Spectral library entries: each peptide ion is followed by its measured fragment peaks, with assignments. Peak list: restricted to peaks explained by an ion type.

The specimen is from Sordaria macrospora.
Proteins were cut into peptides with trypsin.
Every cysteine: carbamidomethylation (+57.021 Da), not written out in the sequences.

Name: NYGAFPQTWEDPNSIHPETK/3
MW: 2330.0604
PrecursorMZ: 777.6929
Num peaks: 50
184.107 1 PN-CO internal
198.124 5 PQ-CO internal
212.103 6 PN internal
221.092 3 YG internal
226.118 33 PQ internal
230.111 1 QT internal
230.151 1 y2-H2O
235.119 2 HP internal
245.127 1 FP internal
248.160 20 y2
250.118 96 a2
260.139 1 TW-CO internal
261.087 9 b2-NH3
276.134 2 GAF internal
278.113 47 b2
288.133 5 TW internal
292.128 8 YGA internal
309.154 9 PQT-H2O internal
318.105 8 b3-NH3
327.165 17 PQT internal
335.134 41 b3
359.191 2 y3-H2O
373.188 1 FPQ internal
377.204 2 y3
389.146 7 b4-NH3
406.171 23 b4
456.239 2 y4-H2O
474.255 80 y4
513.243 3 PQTW internal
525.245 3 a5
536.213 5 b5-NH3
549.276 13 PNSIH internal
553.237 6 b5
593.307 9 y5-H2O
611.316 29 y5
724.402 2 y6
757.310 30 PQTWED internal
811.428 10 y7
881.409 4 y15-NH3++
925.462 4 y8
1005.499 4 y9-NH3
1022.525 100 y9
1033.444 2 b18-H2O++
1137.542 17 y10
1248.570 5 y11-H2O
1266.603 14 y11
1452.676 26 y12
1553.729 16 y13
1554.722 29 y13 iso1
1778.826 26 y15
Est. probability: 99%

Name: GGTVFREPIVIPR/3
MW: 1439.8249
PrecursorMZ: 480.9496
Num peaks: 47
102.056 2 Imm-E
112.087 1 Imm-R-NH3
115.050 2 b2
120.081 9 Imm-F
158.093 1 y1-NH3
159.077 3 GT internal
173.129 8 TV-CO internal
175.120 10 y1
183.113 4 TV-H2O internal
183.150 4 PI-CO internal
185.166 3 IV-CO internal
188.104 2 a3
198.088 6 b3-H2O
201.124 2 TV internal
211.144 2 PI internal
213.160 1 IV internal
216.098 7 b3
255.145 10 y2-NH3
272.172 18 y2
297.156 4 b4-H2O
304.178 2 FR internal
310.212 1 PIV internal
347.734 2 y6++
365.186 4 b7-H2O++
385.256 13 y3
413.712 4 b8-H2O++
422.720 1 b8++
433.219 2 FRE internal
484.325 49 y4
490.307 5 y8++
530.272 6 FREP internal
532.290 2 VFRE internal
597.412 7 y5
604.368 2 y10-H2O++
694.464 14 y6
719.387 3 a7
729.372 7 b7-H2O
747.382 6 b7
823.501 4 y7
826.420 2 b8-H2O
844.428 2 b8
939.508 3 b9-H2O
957.510 2 b9
1108.660 5 y9-H2O
1126.673 100 y9
1225.741 45 y10
1326.785 10 y11
Est. probability: 99%

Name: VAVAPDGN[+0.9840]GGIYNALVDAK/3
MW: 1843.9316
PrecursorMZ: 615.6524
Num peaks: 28
130.086 13 y1-NH3
136.075 100 Imm-Y
143.118 43 a2
147.113 22 y1
157.133 12 AL-CO internal
171.113 52 b2
185.128 12 AL internal
201.122 8 y2-NH3
213.088 13 PD internal
218.149 32 y2
242.149 7 AVA internal
270.107 7 PDG internal
270.181 36 b3
278.113 18 YN internal
284.198 12 ALV internal
333.176 37 y3
341.221 6 b4
349.151 9 YNA internal
385.135 8 PDGN[+0.9840] internal
432.243 47 y4
442.159 7 PDGN[+0.9840]G internal
545.328 31 y5
730.412 50 y7
752.862 9 y15++
821.370 14 b10-H2O
839.384 16 b10
893.475 75 y8
952.472 13 b11
Est. probability: 90%